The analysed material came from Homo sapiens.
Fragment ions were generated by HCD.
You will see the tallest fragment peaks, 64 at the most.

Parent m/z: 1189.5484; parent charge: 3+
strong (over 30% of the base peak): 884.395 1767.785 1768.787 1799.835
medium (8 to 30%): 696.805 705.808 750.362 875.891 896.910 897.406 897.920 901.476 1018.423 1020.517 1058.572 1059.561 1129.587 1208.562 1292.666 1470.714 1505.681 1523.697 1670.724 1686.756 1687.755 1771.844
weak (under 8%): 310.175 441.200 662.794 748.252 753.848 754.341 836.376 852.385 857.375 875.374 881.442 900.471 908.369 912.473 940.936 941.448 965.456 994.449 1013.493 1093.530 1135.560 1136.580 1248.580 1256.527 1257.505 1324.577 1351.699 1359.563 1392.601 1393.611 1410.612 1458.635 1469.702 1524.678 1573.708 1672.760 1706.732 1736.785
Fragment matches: 310.175 = y2 | 750.362 = y6 | 1020.517 = y9 | 1135.560 = y10 | 1670.724 = y14 | 1767.785 = y15 | 884.395 = y15 2+ | 940.936 = y16 2+ | 852.385 = b8 | 965.456 = b9 | 1093.530 = b10 | 1208.562 = b11 | 1410.612 = b13 | 705.808 = b13 2+ | 1523.697 = b14 | 1686.756 = b15 | 1799.835 = b16 | 875.891 = y15-NH3 2+ | 1392.601 = b13-H2O | 696.805 = b13-H2O 2+ | 1505.681 = b14-H2O | 753.848 = b14-NH3 2+ | 1771.844 = a16 | 441.200 = PEDV internal | 1393.611 = b13-H2O isotope | 1687.755 = b15 isotope | 1768.787 = y15 isotope
Top candidate: VSDAIHNDLQDDSLYLPPC[Carbamidomethyl]YDDAAKPEDVYK
Confidence: very likely, 90%
Alternatives: n/a
Mods: carbamidomethylation on C19; Mass error: +1.1 ppm; Bonds covered: 13 of 30; Source protein: DNA-directed RNA polymerase I subunit RPA49 (POLR1E, Q9GZS1); Position in protein: 185-215; Observed mass: 3565.623 Da; Residues whose order the peaks leave open: V1-D8, D12-S13, P18-D21, A23-K25, P26-V29, Y30-K31